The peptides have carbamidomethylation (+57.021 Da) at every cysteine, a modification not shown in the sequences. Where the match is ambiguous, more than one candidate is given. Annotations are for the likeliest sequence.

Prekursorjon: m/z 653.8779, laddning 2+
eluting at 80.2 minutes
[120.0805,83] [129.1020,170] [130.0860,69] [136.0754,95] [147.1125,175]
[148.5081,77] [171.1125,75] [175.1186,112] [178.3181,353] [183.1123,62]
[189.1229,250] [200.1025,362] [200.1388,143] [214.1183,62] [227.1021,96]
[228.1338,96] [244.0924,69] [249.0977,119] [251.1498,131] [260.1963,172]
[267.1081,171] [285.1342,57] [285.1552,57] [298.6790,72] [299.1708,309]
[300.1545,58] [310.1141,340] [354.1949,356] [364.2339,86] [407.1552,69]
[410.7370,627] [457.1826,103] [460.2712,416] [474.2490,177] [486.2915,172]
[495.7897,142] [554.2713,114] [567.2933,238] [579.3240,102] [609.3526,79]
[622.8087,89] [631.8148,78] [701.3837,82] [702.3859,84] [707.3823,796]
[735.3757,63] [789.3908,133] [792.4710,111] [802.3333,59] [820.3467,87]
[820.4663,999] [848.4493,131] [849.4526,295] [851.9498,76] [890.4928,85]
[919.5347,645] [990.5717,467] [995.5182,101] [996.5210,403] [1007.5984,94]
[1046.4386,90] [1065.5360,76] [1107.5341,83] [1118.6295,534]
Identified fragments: y2-H2O+ 171.1125; y2+ 189.1229; internal AQ 200.1025; internal QV-CO 200.1388; internal QV 228.1338; b2+ 251.1498; y3-H2O+ 299.1708; y3-NH3+ 300.1545; b6++ 354.1949; b3+ 364.2339; b7++ 410.7370; b8++ 460.2712; b9++ 495.7897; b5+ 579.3240; b11++ 609.3526; b6+ 707.3823; a7+ 792.4710; b7+ 820.4663; b8+ 919.5347; b9+ 990.5717; b10+ 1118.6295
Candidate peptides: {"HLLSQQLVAQVA": "almost certain"}
Molecular formula: C58H99N17O17 | Calculated monoisotopic mass: 1305.7405 Da | Mass error: +0.6 ppm | Bond coverage: 9 of 11 | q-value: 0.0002 | Observed mass: 1305.741 Da
Likely interfering peptide: NEYLSLDPAMR [z=2] - y1+ 175.1186; b2+ 244.0924; b3+ 407.1552; y4+ 474.2490; y7+ 789.3908; y9+ 1065.5360

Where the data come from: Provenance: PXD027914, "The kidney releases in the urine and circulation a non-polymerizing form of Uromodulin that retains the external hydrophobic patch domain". Proteolysis was carried out with trypsin. Fragmentation type: HCD.